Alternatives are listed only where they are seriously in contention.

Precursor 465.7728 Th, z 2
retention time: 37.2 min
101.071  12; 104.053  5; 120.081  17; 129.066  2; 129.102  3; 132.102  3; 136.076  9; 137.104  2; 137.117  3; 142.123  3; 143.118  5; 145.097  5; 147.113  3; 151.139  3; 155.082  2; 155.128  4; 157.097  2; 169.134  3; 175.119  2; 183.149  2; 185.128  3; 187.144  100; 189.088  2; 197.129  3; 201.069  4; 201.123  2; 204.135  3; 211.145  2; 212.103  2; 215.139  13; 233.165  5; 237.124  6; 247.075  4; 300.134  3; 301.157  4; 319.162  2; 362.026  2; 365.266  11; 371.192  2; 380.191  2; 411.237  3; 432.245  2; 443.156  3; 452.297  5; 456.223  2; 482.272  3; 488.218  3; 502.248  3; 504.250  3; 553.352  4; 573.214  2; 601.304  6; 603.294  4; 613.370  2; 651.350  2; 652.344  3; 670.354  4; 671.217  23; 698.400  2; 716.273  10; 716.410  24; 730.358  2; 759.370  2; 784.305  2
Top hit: TIYTSPIK(+8.01) (confident)
Mods: a heavy SILAC label on K8 | Matched intensity: 48% | Bonds covered: 5 of 7 | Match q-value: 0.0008 | Observed mass: 929.531 Da | Residues whose order the peaks leave open: T1-I2, P6-I7
Fragment matches:
a2 187.144
y6 716.410
b2 215.139
y3 365.266
imm Y 136.076
y4 452.297
y5 553.352
y1 155.128
b2-H2O 197.129
y1-H2O 137.117
internal PI-CO 183.149
y6-H2O 698.400
internal PI 211.145
internal TS 189.088

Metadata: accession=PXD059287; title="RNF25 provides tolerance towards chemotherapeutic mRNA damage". The sample was prepared from Homo sapiens. Recorded for this sample: strain: HAP1; material: cells; dose: 5 µM; time: 4 hours; extract: diGly (ubiquitin remnant) peptide enrichment. Digestion: trypsin. These are HCD spectra acquired on Q Exactive Plus.